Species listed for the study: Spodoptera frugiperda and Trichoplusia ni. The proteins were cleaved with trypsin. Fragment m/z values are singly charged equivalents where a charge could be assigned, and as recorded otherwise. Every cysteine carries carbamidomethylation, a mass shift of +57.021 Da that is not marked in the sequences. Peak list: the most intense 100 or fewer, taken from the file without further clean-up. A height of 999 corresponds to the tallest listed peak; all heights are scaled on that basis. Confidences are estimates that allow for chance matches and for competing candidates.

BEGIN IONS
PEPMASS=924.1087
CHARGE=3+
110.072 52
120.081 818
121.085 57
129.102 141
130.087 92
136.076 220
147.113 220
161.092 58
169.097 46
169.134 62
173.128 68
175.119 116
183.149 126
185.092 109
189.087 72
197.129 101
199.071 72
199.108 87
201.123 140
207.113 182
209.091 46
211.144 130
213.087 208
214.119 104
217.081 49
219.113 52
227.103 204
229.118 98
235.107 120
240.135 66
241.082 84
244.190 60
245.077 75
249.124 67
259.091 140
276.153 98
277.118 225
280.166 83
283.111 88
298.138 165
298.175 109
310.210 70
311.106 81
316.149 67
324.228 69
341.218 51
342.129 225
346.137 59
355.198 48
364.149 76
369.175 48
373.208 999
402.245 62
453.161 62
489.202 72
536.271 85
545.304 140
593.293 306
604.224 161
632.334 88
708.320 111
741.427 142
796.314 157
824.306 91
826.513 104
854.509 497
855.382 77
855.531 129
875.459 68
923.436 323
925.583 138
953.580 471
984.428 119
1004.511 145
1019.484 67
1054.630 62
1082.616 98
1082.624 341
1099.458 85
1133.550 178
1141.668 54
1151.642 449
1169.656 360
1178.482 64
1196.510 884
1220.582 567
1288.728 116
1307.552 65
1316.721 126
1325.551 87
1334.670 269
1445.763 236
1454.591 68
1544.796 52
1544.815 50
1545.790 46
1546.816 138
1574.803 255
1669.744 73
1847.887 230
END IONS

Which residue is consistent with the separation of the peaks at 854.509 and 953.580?
The gap equals 99.071 and corresponds to valine (V), which has a residue mass of 99.068.

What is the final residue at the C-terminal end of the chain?
Lysine, K.

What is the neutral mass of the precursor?
Applying (m/z − 1.00728) × 3 yields 2769.304 Da.

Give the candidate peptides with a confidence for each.
TSSLRPVIVESFEEPDEFDGYPEK
Estimated confidence: 99%

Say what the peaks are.
147.113 y1, 276.153 y2, 373.208 y3, 536.271 y4, 593.293 y5, 708.320 y6, 855.382 y7, 984.428 y8, 1099.458 y9, 1196.510 y10, 1325.551 y11, 1454.591 y12, 189.087 b2, 545.304 b5, 741.427 b7, 854.509 b8, 953.580 b9, 1082.624 b10, 1169.656 b11, 1316.721 b12, 1445.763 b13, 1574.803 b14, 129.102 y1-H2O, 130.087 y1-NH3, 355.198 y3-H2O, 1307.552 y11-H2O, 1151.642 b11-H2O, 161.092 a2, 826.513 a8, 925.583 a9, 1054.630 a10, 1288.728 a12, 1546.816 a14, 169.134 internal PV-CO, 173.128 internal SL-CO, 185.092 internal PD-CO, 197.129 internal PV, 199.071 internal ES-H2O, 199.108 internal EP-CO, 201.123 internal SL, 207.113 internal SF-CO, 209.091 internal EP-H2O, 213.087 internal PD, 217.081 internal ES, 227.103 internal EP, 229.118 internal VE, 235.107 internal SF, 241.082 internal EE-H2O, 245.077 internal DE, 249.124 internal FE-CO, 259.091 internal EE, 277.118 internal FE, 298.138 internal VES-H2O, 310.210 internal PVI, 316.149 internal VES, 342.129 internal EPD, 346.137 internal ESF-H2O, 364.149 internal ESF, 489.202 internal PDEF, 604.224 internal PDEFD, 120.081 immonium F, 136.076 immonium Y, 121.085 immonium F iso1

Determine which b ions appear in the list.
b2, b5, b7, b8, b9, b10, b11, b12, b13 and b14.

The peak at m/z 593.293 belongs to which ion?
m/z 593.293 is y5: the last 5 residues (GYPEK), charge 1+.